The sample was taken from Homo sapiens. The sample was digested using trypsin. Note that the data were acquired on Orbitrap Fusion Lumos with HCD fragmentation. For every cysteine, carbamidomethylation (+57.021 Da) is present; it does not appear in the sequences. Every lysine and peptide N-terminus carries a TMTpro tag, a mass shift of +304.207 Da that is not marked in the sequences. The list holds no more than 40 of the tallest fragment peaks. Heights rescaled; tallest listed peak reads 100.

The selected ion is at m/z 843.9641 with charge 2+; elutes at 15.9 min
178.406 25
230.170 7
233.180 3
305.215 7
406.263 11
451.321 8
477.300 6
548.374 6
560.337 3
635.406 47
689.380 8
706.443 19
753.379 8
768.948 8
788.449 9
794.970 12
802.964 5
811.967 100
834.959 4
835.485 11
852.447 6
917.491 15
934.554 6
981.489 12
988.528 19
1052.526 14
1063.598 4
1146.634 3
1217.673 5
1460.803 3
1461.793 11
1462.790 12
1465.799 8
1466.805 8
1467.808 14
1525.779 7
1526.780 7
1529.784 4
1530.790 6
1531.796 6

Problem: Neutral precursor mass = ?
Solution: 1685.914 Da. Working: subtract the proton mass 1.00728 from the m/z, then multiply by 2.

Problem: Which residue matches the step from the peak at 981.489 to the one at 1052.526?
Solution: The interval measures 71.037 and matches alanine (A), residue mass 71.037.

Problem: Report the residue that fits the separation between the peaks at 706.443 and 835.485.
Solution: For a gap of 129.042, the match is glutamate (E), with residue mass 129.043.

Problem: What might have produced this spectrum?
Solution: TAM[Oxidation]EVEAPSK
Estimated probability: 0.99
Close rivals: none

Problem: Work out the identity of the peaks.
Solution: 305.215 is cleaved tag, 406.263 is b1, 451.321 is y1, 477.300 is b2, 560.337 is b3-CH4SO, 635.406 is y3, 689.380 is b4-CH4SO, 706.443 is y4, 753.379 is b4, 788.449 is b5-CH4SO, 811.967 is prec-CH4SO(2+), 834.959 is prec-H2O(2+), 835.485 is y5, 852.447 is b5, 917.491 is b6-CH4SO, 934.554 is y6, 981.489 is b6, 988.528 is b7-CH4SO, 1052.526 is b7, 1063.598 is y7, 1146.634 is y8-CH4SO, 1217.673 is y9-CH4SO

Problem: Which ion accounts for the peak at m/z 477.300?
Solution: Ion b2 is the peak at m/z 477.300: the first 2 residues (TA), charge 1+.